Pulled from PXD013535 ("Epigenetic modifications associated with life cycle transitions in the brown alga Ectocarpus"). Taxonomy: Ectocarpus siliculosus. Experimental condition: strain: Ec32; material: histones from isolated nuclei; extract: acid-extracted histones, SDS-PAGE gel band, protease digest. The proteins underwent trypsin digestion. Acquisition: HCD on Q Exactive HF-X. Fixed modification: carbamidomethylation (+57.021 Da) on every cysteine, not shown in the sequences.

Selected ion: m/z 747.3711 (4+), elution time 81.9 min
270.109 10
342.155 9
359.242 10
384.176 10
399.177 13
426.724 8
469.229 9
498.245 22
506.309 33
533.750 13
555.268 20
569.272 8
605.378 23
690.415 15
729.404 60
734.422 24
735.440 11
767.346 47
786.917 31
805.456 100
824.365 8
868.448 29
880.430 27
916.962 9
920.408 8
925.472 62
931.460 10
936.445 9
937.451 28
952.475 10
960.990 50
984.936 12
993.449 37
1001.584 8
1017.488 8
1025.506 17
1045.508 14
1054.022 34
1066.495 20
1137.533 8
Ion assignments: {"y3": 359.242, "y4": 506.309, "y5": 605.378, "y6": 734.422, "y7": 805.456, "y9": 1001.584, "y12++": 729.404, "y13++": 786.917, "y14++": 868.448, "y15++": 925.472, "y16++": 960.990, "y17++": 1025.506, "y18++": 1054.022, "b3": 342.155, "b4": 399.177, "b5": 498.245, "b6": 555.268, "b8": 767.346, "b8++": 384.176, "b9": 880.430, "b10": 937.451, "b10++": 469.229, "b11": 1066.495, "b11++": 533.750, "b12": 1137.533, "b12++": 569.272, "b18++": 993.449, "y15-NH3++": 916.962, "y16-NH3++": 952.475, "y18-NH3++": 1045.508, "b18-NH3++": 984.936, "internal-GPD": 270.109}
Proposed peptide: GFHGVGPDLGEANYDWRNPVAEVFIAR - very strong, 99%
Modifications: none
Elemental formula: C136H196N38O39
Calculated monoisotopic mass: 2985.4522 Da
Error: +1.0 ppm
Share of listed intensity explained: 91%
Bonds covered: 18 of 26
Measured neutral mass: 2985.455 Da
Order not fixed by the main ion series: G1-H3, P7-D8, W16-N18, P19-V20, I25-R27